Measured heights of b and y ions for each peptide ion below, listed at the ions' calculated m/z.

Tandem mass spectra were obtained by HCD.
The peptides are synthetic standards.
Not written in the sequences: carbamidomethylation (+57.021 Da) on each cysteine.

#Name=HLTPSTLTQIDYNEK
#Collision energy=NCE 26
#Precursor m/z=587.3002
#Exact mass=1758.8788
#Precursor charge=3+
Product m/z  Height  Annotation
781.373  1000  y6
668.289  860  y5
637.330  630  b6
750.414  500  b7
909.431  480  y7
1010.479  440  y8
426.235  380  b8++
553.262  280  y4
979.521  210  b9
352.198  180  b3
251.150  150  b2
375.711  120  b7++
390.198  120  y3
505.743  120  y8++
851.462  110  b8
536.283  90  b5
147.113  70  y1
391.190  60  y6++
546.806  20  b10++

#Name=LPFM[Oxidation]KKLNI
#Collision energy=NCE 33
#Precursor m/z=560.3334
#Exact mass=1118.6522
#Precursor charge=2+
Product m/z  Height  Annotation
503.791  1000  y8++
909.523  180  y7
211.144  130  b2
762.454  130  y6
455.265  120  y7++
494.786  120  b8++
615.419  90  y5
246.145  70  y2
761.438  70  b6
1006.575  70  y8
132.102  60  y1
487.324  60  y4
381.731  40  y6++
358.213  30  b3
381.223  30  b6++
437.765  20  b7++
633.343  20  b5
874.522  20  b7

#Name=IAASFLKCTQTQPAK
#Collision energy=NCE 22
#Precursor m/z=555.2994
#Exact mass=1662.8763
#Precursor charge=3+
Product m/z  Height  Annotation
740.385  1000  y13++
775.903  430  y14++
185.128  250  b2
704.866  210  y12++
661.350  90  y11++
587.816  80  y10++
256.166  50  b3
315.203  40  y3
490.266  40  b5
544.309  40  y5
531.274  20  y9++
933.446  20  y8
343.198  10  b4
891.476  10  b8

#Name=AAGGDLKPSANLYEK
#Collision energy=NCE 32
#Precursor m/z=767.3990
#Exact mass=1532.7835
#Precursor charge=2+
Product m/z  Height  Annotation
921.468  1000  y8
372.151  260  b5
439.219  190  y3
1049.563  180  y9
485.235  150  b6
147.113  140  y1
982.495  140  b11
276.155  130  y2
1095.579  110  b12
143.081  100  b2
696.362  90  y13++
613.330  80  b7
1162.647  80  y10
731.880  70  y14++
552.303  50  y4
824.415  50  y7
868.452  50  b10
1387.685  50  b14
491.751  40  b11++
666.346  40  y5
1258.643  40  b13
1391.717  40  y13
200.103  30  b3
525.285  30  y9++
257.124  20  b4
461.237  20  y8++
548.293  20  b12++
581.827  20  y10++
667.851  20  y12++
737.383  20  y6

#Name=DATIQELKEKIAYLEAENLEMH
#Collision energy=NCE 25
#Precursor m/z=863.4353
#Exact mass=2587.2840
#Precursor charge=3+
Product m/z  Height  Annotation
156.077  1000  y1
670.875  600  b12++
972.409  600  y8
1087.073  600  b19++
635.356  400  b11++
752.406  400  b13++
772.329  400  y6
808.948  400  b14++
843.367  400  y7
1030.522  400  y17++
1085.493  400  y9
288.119  200  b3
401.203  200  b4
873.470  200  b15++
908.988  200  b16++
1151.594  200  b20++

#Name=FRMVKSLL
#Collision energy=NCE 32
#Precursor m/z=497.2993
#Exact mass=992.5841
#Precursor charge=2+
Product m/z  Height  Annotation
662.381  1000  b5
375.210  530  b6++
431.752  430  b7++
534.286  360  b4
749.413  350  b6
132.102  300  y1
245.186  260  y2
304.177  100  b2
435.217  100  b3
862.497  100  b7
331.694  70  b5++
460.313  50  y4
690.422  50  y6
846.523  50  y7

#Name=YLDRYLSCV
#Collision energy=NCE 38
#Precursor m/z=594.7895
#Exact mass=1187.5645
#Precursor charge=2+
Product m/z  Height  Annotation
548.283  1000  b4
912.424  780  y7
278.117  700  y2
711.346  570  b5
277.155  440  b2
911.462  390  b7
824.430  360  b6
1025.508  350  y8
118.086  310  y1
365.149  80  y3
1071.493  70  b8
392.182  60  b3
274.645  20  b4++
356.177  20  b5++